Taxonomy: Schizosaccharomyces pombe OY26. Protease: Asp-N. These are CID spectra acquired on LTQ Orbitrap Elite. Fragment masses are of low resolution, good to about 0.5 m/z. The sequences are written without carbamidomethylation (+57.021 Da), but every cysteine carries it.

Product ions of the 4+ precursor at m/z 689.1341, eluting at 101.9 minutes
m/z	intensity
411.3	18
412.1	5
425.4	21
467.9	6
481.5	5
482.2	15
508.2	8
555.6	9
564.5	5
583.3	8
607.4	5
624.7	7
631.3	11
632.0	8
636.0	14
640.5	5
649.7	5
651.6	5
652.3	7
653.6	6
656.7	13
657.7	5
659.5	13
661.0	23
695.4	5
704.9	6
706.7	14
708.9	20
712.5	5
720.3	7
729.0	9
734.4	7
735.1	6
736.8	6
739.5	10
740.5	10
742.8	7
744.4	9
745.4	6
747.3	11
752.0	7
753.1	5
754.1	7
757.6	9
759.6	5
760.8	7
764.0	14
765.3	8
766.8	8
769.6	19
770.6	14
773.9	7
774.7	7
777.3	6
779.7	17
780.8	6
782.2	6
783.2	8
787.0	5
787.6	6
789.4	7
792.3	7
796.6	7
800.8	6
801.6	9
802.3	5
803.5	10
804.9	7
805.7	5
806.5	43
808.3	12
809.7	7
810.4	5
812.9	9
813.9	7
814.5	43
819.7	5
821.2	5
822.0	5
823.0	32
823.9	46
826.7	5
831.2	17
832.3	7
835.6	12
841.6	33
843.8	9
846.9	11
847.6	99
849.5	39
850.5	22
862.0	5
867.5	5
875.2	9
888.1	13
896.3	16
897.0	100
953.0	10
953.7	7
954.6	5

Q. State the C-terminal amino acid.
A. L/I, that is, leucine or isoleucine.

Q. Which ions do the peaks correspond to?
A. y7 739.5; y8 867.5; y13++ 729.0; y14++ 779.7; y15++ 823.0; y17++ 953.0; y22+++ 847.6; b6 712.5; b7 849.5; b7++ 425.4; y6 or b5 583.3; b7 M+1 850.5

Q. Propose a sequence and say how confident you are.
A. DVVLREHIFSTVTEIFKRHGGVTL (prob. 99%)